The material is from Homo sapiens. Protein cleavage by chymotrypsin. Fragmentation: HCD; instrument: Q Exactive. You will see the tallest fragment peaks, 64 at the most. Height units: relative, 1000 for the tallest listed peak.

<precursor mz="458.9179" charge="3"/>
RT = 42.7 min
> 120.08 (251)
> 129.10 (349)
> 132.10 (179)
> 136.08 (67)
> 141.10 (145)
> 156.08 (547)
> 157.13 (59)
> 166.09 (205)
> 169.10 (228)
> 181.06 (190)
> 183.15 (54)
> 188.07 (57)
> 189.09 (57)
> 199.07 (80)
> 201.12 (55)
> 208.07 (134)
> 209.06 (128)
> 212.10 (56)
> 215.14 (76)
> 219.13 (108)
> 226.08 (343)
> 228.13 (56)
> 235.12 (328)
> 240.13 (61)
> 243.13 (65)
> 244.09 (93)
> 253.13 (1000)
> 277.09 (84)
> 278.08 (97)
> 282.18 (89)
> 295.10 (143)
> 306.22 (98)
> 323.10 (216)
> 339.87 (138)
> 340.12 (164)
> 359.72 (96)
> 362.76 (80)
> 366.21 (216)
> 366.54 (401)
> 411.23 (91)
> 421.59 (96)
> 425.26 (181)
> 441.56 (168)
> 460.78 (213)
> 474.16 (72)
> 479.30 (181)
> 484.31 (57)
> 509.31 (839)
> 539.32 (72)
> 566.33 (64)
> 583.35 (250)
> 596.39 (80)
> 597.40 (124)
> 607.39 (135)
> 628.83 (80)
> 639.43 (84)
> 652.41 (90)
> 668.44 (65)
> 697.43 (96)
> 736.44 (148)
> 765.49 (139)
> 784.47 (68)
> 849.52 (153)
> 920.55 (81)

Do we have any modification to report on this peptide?
No, none to report.

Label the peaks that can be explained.
y(1)	156.08
y(2)	253.13
y(3)	366.21
y(4)	479.30
y(5)	607.39
y(6)	736.44
y(7)	849.52
y(7)²⁺	425.26
y(8)	920.55
y(8)²⁺	460.78
y(9)²⁺	509.31
y(9)³⁺	339.87
y(10)²⁺	566.33
b(2)	244.09
y(2)-H2O	235.12
y(6)-H2O²⁺	359.72
b(2)-H2O	226.08
b(3)-H2O	340.12
int. PA-CO	141.10
int. PA	169.10
int. NP	212.10
int. LE-CO	215.14
int. LE	243.13
int. PAL	282.18
int. PALE	411.23
int. LEKL	484.31
int. PALEK	539.32
int. PALEKL	652.41

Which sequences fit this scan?
ENNPALEKLLPH (prob. 0.99)